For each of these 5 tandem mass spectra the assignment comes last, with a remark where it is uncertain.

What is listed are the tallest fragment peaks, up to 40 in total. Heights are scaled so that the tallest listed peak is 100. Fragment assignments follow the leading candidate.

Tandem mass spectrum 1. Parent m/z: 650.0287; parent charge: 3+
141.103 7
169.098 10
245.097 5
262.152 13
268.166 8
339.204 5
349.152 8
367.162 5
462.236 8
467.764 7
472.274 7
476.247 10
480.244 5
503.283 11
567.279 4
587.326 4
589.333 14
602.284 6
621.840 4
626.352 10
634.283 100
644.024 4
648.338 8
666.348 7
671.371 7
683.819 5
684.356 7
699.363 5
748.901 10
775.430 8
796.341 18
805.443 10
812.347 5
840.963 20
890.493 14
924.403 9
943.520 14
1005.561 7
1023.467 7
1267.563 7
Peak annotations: y2 +SR 262.152, y4 +VD 476.247, y5 +L 589.333, y7 +SV 775.430, y9 +PA 943.520, y13++ 699.363, y14++ +V 748.901, y15++ +L 805.443, y16++ +A 840.963, y17++ +V 890.493, y18+++ +P 626.352, b2 +AP 169.098, b3 +V 268.166, b4 +A 339.204, b9++ 467.764, b10 +A 1005.561, b10++ 503.283, b12++ +PA 587.326, y6-NH3 671.371, b13-H2O++ 621.840, a2 141.103, p-H2O+++ 644.024
Top hit: APVALVVHM[Oxidation]APASVLVDSR (confidence 0.99)
Precursor error: +1.6 ppm

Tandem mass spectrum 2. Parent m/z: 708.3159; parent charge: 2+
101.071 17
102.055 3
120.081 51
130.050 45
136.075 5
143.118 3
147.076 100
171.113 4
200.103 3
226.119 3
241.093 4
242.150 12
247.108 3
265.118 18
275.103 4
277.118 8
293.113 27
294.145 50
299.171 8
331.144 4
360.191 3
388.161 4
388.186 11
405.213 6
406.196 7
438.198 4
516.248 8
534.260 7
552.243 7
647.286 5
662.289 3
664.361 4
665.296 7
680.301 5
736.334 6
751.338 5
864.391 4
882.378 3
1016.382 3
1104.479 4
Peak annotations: y1 +Q 147.076, y2 +F 294.145, y4 +GS 438.198, y5 +N 552.243, y6 +Q 680.301, y7 +A 751.338, y8 +M 882.378, b2 +EY 293.113, b3 +L 406.196, b4 +Q 534.260, b5 +M 665.296, b6 +A 736.334, b7 +Q 864.391, y1-NH3 130.050, y2-NH3 277.118, y6-H2O 662.289, b2-H2O 275.103, b3-H2O 388.186, b4-H2O 516.248, b5-H2O 647.286, b10-H2O 1104.479, a1 102.055, a2 265.118, internal AQ 200.103, internal LQ 242.150, internal QMA 331.144, internal YLQ 405.213, imm. Q 101.071, imm. F 120.081, imm. Y 136.075
Top hit: EYLQMAQNGSFQ (confidence 0.99)
Precursor error: -1.0 ppm

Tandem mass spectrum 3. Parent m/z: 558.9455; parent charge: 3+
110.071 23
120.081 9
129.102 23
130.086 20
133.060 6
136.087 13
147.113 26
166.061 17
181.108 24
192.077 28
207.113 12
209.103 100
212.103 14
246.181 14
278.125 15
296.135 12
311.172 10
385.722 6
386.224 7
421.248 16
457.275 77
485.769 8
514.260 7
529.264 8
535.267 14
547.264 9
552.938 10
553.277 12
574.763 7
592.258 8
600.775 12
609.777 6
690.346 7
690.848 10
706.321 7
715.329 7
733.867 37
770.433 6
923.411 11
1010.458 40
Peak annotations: y1 +K 147.113, y2 +V 246.181, y4 +PN 457.275, y7++ +LRD 421.248, y8++ +E 485.769, y11++ +FFD 690.346, y12++ +S 733.867, y13+++ +H 535.267, b2 +AH 209.103, b3 +S 296.135, b10++ 609.777, b12++ +PN 715.329, y1-H2O 129.102, y1-NH3 130.086, b3-H2O 278.125, b10-H2O++ 600.775, b12-H2O++ 706.321, a2 181.108, p-H2O+++ 552.938, internal PN 212.103, internal PNV 311.172, internal DELR 514.260, imm. H 110.071, imm. F 120.081, p-H2O+++ 13C 553.277, y11++ 13C 690.848
Top hit: AHSFFDELRDPNVK (confidence 0.99)
Precursor error: -0.9 ppm

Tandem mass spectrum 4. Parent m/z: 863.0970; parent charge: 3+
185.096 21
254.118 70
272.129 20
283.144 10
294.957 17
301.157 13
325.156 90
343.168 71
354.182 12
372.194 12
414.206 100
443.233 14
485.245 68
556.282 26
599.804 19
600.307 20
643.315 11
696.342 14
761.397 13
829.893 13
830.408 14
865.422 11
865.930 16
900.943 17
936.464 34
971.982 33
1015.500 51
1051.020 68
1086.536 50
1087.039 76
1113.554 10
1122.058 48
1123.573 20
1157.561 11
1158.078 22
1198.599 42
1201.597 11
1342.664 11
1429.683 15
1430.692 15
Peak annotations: b2 +PS 185.096, y25-H2O++ 1157.561, y25-NH3++ 1158.078
Top hit: PSAC[Carbamidomethyl]AASAAASAAAASASAAANNRGRRK (confidence 0.60)

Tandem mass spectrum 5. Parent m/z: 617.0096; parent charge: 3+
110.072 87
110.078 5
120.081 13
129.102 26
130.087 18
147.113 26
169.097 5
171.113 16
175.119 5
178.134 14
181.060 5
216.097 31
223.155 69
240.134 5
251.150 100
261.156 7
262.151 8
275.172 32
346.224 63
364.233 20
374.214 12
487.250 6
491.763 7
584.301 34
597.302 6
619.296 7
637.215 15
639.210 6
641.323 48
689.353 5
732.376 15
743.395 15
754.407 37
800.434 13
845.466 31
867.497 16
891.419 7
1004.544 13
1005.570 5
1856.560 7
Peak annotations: y1 +K 147.113, y3 +GA 275.172, y5 +PD 487.250, y6 +P 584.301, y7 +G 641.323, y8 +L 754.407, y9 +L 867.497, y10 +H 1004.544, y16++ 743.395, b2 +HL 251.150, b3 +L 364.233, b9 845.466, b10++ +H 491.763, y1-H2O 129.102, y1-NH3 130.087, b3-H2O 346.224, a2 223.155, internal PA 169.097, internal LG 171.113, internal PAA 240.134, imm. H 110.072
Top hit: HLLPAAGGQHLLGPPDGAK (confidence 0.99)
Precursor error: +3.4 ppm

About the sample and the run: Sample origin: Homo sapiens. Fragmentation = HCD.